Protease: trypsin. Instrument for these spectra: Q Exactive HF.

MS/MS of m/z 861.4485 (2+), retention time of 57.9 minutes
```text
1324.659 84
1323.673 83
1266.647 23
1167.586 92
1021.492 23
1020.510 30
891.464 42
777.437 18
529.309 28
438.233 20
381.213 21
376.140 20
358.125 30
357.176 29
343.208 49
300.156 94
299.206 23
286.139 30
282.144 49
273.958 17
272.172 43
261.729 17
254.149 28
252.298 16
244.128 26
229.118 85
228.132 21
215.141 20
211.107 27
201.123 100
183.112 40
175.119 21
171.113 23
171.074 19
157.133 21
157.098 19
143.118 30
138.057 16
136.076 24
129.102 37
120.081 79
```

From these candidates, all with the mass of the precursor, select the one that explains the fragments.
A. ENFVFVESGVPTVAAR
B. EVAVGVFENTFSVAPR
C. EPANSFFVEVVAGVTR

Final answer: B, EVAVGVFENTFSVAPR.

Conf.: 99%
Fragment assignments: imm(F) = 120.081 | internal-VG-CO = 129.102 | internal-VA-CO = 143.118 | internal-VG = 157.098 | internal-VA = 171.113 | y1+ = 175.119 | a2+ = 201.123 | b2-H2O+ = 211.107 | internal-AVG = 228.132 | b2+ = 229.118 | y2+ = 272.172 | b3-H2O+ = 282.144 | b3+ = 300.156 | y3+ = 343.208 | b4-H2O+ = 381.213 | b5-H2O+ = 438.233 | y5+ = 529.309 | y8+ = 891.464 | y9+ = 1020.510 | y10+ = 1167.586 | y11+ = 1266.647 | y12+ = 1323.673